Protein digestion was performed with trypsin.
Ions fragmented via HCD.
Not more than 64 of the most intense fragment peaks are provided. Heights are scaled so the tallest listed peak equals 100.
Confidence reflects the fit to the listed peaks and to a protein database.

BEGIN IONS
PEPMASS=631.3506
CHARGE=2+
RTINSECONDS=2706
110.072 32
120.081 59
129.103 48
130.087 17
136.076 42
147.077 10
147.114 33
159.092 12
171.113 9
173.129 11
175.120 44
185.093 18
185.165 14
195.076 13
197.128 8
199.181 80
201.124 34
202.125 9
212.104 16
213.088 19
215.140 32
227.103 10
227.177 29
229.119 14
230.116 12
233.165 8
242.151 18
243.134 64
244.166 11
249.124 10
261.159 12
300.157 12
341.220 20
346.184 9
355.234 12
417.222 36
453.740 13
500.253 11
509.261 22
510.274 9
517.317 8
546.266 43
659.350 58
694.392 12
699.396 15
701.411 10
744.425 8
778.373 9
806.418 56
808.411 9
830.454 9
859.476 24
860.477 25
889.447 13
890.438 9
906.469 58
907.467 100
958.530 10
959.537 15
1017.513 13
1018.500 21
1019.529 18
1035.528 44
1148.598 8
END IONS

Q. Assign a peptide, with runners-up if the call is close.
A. {"LLQTFLEANGR": "99%"}

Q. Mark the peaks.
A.
* 120.081 = Imm-F
* 175.120 = y1
* 199.181 = a2
* 212.104 = internal-QT-H2O
* 215.140 = internal-LE-CO
* 227.177 = b2
* 230.116 = internal-QT
* 233.165 = internal-FL-CO
* 242.151 = internal-LQ
* 243.134 = internal-LE
* 249.124 = internal-TF
* 261.159 = internal-FL
* 346.184 = y3
* 355.234 = b3
* 417.222 = y4
* 509.261 = y9-H2O 2+
* 546.266 = y5
* 659.350 = y6
* 806.418 = y7
* 890.438 = y8-NH3
* 907.467 = y8
* 1017.513 = y9-H2O
* 1018.500 = y9-NH3
* 1035.528 = y9